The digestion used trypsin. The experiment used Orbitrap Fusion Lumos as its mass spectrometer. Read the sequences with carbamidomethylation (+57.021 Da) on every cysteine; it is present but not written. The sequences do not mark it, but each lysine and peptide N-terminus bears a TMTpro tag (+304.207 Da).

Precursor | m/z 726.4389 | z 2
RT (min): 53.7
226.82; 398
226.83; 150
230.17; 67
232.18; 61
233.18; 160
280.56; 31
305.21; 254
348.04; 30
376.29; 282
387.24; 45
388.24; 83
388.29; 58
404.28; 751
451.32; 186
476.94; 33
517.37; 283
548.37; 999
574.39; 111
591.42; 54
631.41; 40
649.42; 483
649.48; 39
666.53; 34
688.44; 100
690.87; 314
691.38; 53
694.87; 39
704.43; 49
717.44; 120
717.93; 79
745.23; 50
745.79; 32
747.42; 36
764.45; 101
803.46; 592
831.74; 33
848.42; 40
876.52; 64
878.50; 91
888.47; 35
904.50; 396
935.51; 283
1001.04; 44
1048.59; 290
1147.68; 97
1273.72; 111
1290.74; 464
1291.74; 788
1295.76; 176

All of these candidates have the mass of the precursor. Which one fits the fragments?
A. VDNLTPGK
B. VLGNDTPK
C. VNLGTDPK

The answer is B.

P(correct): 99%
Peak identities: y(2) 548.37; b(1) 404.28; b(5) 803.46; y(3) 649.42; b(6) 904.50; y(7) 1048.59; b(2) 517.37; y(6) 935.51; a(1) 376.29; tag ion 305.21; y(1) 451.32; parent-H2O²⁺ 717.44; b(3) 574.39; y(4) 764.45; b(4) 688.44; parent-NH3²⁺ 717.93; y(3)-H2O 631.41; y(4)-NH3 747.42